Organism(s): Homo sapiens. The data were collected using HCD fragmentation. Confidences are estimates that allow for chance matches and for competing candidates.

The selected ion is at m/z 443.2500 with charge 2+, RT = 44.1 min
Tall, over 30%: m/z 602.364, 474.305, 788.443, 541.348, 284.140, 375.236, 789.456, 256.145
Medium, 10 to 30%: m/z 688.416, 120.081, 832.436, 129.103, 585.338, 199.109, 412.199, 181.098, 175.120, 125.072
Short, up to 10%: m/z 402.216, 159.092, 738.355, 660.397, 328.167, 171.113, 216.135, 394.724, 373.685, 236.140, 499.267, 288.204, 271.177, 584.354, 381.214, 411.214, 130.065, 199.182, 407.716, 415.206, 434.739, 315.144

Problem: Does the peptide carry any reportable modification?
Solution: No, there is none to report.

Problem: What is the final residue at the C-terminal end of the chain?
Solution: R, arginine.

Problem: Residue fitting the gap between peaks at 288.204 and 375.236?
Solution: The gap amounts to 87.032; the matching residue is serine (S) at residue mass 87.032.

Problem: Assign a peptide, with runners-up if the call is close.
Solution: {"PWQVSLR": "99%"}

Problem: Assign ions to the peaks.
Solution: y1 175.120 | y2 288.204 | y3 375.236 | y4 474.305 | y5 602.364 | y6 788.443 | y6++ 394.724 | b2 284.140 | b3 412.199 | y2-NH3 271.177 | y5-H2O 584.354 | y5-NH3 585.338 | a2 256.145 | parent-NH3++ 434.739 | internal WQ 315.144 | imm. W 159.092

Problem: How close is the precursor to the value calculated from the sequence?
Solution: Against the calculated m/z of 443.2507, the error is -1.6 ppm.

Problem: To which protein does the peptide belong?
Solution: Tryptase beta-2 (TPSB2, P20231), residues 43 to 49; number of other genes with the same peptide: 8.

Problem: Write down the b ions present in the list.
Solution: b2 and b3.

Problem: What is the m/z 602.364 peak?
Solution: It is y5 at m/z 602.364: the last 5 residues (QVSLR), charge 1+.